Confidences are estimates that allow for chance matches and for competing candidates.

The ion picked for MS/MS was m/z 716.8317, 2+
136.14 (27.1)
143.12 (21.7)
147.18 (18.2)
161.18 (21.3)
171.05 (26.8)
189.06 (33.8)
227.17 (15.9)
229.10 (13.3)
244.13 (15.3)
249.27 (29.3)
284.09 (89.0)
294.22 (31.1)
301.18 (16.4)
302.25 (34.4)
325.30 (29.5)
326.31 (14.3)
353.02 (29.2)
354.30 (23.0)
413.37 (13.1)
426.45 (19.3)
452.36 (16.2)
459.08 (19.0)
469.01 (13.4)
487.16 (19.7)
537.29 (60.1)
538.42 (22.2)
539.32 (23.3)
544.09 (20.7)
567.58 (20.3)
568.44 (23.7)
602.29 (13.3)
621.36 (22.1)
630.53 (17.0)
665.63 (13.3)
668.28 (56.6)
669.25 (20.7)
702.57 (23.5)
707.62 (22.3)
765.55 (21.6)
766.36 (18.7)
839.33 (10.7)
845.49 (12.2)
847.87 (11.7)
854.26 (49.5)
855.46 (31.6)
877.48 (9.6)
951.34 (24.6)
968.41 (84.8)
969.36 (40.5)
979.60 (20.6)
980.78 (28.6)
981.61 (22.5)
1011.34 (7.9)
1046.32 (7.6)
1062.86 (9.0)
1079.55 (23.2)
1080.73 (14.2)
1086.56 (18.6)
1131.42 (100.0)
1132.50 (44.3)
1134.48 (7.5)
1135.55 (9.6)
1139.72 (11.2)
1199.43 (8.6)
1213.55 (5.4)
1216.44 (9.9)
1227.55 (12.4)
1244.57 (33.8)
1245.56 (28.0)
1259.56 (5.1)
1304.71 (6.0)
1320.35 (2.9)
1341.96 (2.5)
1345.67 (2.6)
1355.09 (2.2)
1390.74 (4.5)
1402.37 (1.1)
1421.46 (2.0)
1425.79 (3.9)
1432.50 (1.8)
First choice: STLYNWMNEFK (99%)
Elemental formula: C66H93N15O19S; Calculated mass: 1431.6493 Da; Precursor error: -0.3 ppm; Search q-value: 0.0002; Organism: Danio rerio; Precursor neutral mass: 1431.649 Da
Labelled peaks: 147.18 [y1], 294.22 [y2], 537.29 [y4], 668.28 [y5], 854.26 [y6], 968.41 [y7], 1131.42 [y8], 1244.57 [y9], 1345.67 [y10], 189.06 [b2], 302.25 [b3], 951.34 [y7-NH3], 1227.55 [y9-NH3], 171.05 [b2-H2O], 284.09 [b3-H2O], 161.18 [a2], 136.14 [immonium Y], 538.42 [y4 iso1], 669.25 [y5 iso1], 855.46 [y6 iso1], 969.36 [y7 iso1], 1132.50 [y8 iso1], 1245.56 [y9 iso1]

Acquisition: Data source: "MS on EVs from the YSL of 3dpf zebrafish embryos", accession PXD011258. Species: Danio rerio. Sample conditions: material: extracellular vesicles. Proteins were subjected to digestion with trypsin. How were the spectra acquired? On LTQ Orbitrap, using HCD. Fragments were measured at unit resolution, so match them within 0.5 m/z.